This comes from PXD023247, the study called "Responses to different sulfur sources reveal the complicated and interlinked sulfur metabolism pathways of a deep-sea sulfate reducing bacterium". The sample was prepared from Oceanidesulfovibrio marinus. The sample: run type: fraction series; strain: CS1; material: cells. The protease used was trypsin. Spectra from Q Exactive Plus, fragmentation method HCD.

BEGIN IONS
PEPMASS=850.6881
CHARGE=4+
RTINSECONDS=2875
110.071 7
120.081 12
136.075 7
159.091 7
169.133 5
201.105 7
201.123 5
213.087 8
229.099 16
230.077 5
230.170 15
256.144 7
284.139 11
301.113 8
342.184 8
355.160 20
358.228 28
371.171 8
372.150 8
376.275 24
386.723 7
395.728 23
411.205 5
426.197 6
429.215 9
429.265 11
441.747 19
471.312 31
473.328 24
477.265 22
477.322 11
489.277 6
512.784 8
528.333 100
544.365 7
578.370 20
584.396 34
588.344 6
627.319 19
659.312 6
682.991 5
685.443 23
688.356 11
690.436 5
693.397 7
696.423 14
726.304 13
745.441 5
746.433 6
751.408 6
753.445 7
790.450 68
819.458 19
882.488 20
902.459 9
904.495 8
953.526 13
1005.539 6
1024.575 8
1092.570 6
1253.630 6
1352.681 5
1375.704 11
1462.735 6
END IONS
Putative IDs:
#1 [TMT6plex]-QAVPAGEAANDLETPMISPWSTNPDTTK[TMT6plex] [0.99]
Intensity explained: 64%
Bond coverage: 19 of 27
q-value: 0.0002
Measured neutral mass: 3398.723 Da
Residues the ladder does not order: P4-A5, A9-D11, L12-T14, P15-I17, P19-W20
Fragment ions: b3 (528.333) | y5 (790.450) | b1 (358.228) | y1 (376.275) | y5^2+ (395.728) | internal PAGE (355.160) | y3 (578.370) | b7 (882.488) | internal PM (229.099) | whole tag (230.170) | b5 (696.423) | b8 (953.526) | b2 (429.265) | internal PW (284.139) | y2 (477.322) | y10 (1375.704) | y10^2+ (688.356) | internal PMIS (429.215) | y14^2+ (902.459) | internal PD (213.087) | internal PMI (342.184) | y6 (904.495) | internal AND (301.113) | internal AAND (372.150) | internal SPW (371.171) | internal PW-28 (256.144) | y4 (693.397) | b6 (753.445) | internal PM-28 (201.105) | imm(W) (159.091) | y5-18^2+ (386.723) | y8 (1092.570) | y11 (1462.735) | b11 (1253.630) | y7 (1005.539) | internal PAGEA (426.197) | internal IS (201.123) | internal ND (230.077)